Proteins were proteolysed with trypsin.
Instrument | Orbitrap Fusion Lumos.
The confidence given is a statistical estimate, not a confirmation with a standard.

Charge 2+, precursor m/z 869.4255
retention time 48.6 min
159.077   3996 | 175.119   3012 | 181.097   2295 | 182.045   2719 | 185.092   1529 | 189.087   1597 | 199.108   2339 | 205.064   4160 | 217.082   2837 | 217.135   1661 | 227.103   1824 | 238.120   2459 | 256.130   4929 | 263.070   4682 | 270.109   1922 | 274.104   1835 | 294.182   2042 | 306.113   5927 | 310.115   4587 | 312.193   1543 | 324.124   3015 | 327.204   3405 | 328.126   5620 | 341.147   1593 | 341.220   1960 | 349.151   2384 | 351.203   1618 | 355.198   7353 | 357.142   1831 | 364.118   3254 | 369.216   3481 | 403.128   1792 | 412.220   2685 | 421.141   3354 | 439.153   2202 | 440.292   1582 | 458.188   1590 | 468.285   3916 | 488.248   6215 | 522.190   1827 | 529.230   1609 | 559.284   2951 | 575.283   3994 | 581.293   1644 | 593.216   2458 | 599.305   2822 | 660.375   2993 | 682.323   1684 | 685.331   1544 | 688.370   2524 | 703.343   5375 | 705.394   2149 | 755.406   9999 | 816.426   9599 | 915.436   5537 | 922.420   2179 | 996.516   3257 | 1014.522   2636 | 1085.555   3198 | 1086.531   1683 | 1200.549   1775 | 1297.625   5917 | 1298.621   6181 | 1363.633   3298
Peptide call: IPSAVGYQPTLATDM(ox)GT
Probability correct: 90%
Alternatives: none close
PTMs: oxidation on M15
Chemical formula: C75H120N18O27S
Error: +4.2 ppm
Cleavages seen: 7 of 16
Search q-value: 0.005
Neutral mass: 1736.836 Da
Termini: one end was not made by the enzyme
Residues whose order the peaks leave open: I1-A4, G6-Y7, P9-T10, L11-T13, M15-T17
Assigned peaks:
159.077   3996 y2-H2O | 175.119   3012 none | 181.097   2295 none | 182.045   2719 none | 185.092   1529 none | 189.087   1597 none | 199.108   2339 none | 205.064   4160 none | 217.082   2837 none | 217.135   1661 none | 227.103   1824 none | 238.120   2459 int(PSA-H2O) | 256.130   4929 int(PSA) | 263.070   4682 none | 270.109   1922 none | 274.104   1835 none | 294.182   2042 int(PTL-H2O) | 306.113   5927 y3-H2O | 310.115   4587 none | 312.193   1543 int(PTL) | 324.124   3015 y3 | 327.204   3405 none | 328.126   5620 none | 341.147   1593 none | 341.220   1960 a4 | 349.151   2384 int(GYQ) | 351.203   1618 b4-H2O | 355.198   7353 int(PSAV) | 357.142   1831 none | 364.118   3254 int(TDM(ox)) | 369.216   3481 b4 | 403.128   1792 none | 412.220   2685 int(PSAVG) | 421.141   3354 y4-H2O | 439.153   2202 y4 | 440.292   1582 a5 | 458.188   1590 none | 468.285   3916 b5 | 488.248   6215 none | 522.190   1827 y5-H2O | 529.230   1609 none | 559.284   2951 none | 575.283   3994 int(PSAVGY) | 581.293   1644 none | 593.216   2458 y6-H2O | 599.305   2822 int(PTLATD) | 660.375   2993 a7 | 682.323   1684 none | 685.331   1544 none | 688.370   2524 b7 | 703.343   5375 none | 705.394   2149 none | 755.406   9999 none | 816.426   9599 b8 | 915.436   5537 none | 922.420   2179 y9 | 996.516   3257 b10-H2O | 1014.522   2636 b10 | 1085.555   3198 none | 1086.531   1683 none | 1200.549   1775 none | 1297.625   5917 none | 1298.621   6181 none | 1363.633   3298 none